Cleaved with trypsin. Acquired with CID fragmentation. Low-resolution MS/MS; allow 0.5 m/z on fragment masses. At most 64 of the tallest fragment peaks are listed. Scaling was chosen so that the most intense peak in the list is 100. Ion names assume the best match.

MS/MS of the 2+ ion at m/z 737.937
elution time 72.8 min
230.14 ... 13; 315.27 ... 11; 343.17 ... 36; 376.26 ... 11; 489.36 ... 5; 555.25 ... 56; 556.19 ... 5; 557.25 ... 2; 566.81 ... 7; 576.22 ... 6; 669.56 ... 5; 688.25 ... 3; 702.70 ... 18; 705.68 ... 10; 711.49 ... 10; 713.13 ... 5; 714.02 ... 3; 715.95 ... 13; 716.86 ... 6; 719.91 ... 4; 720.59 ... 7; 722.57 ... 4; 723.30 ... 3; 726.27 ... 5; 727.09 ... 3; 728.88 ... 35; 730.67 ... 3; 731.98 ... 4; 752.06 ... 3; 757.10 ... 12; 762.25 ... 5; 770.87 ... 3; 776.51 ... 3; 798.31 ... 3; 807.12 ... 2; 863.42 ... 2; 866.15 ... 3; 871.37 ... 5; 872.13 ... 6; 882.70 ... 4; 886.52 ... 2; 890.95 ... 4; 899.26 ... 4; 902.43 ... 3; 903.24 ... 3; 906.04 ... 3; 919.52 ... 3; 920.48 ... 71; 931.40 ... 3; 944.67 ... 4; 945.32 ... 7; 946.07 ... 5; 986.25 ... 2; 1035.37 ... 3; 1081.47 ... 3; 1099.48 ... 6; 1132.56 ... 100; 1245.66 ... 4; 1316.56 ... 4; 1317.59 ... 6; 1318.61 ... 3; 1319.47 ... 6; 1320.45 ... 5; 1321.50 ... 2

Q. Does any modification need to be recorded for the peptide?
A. Modified: yes (a TMT 6/10/11-plex tag on the N-terminus and a TMT 6/10/11-plex tag on K9).

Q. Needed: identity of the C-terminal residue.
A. Lysine (K)

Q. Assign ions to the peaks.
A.
| m/z | ion |
|---|---|
| 315.27 | a1 |
| 343.17 | b1 |
| 376.26 | y1 |
| 489.36 | y2 |
| 555.25 | b3 |
| 556.19 | b3 isotope |
| 566.81 | y8(2+) |
| 576.22 | y3 |
| 728.88 | precursor-H2O(2+) |
| 863.42 | y5 |
| 871.37 | a6 |
| 902.43 | y6-H2O |
| 920.48 | y6 |
| 1081.47 | b8-H2O |
| 1099.48 | b8 |
| 1132.56 | y8 |

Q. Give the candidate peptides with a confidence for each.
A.
  [+229.1629]-LPDGTWSLK[+229.1629] (confidence 99%)

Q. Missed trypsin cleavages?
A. No.

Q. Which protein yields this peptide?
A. Dual specificity tyrosine-phosphorylation-regulated kinase 1A (Dyrk1a, Q61214), residues 398 to 406.

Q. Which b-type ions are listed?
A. b1, b3 and b8.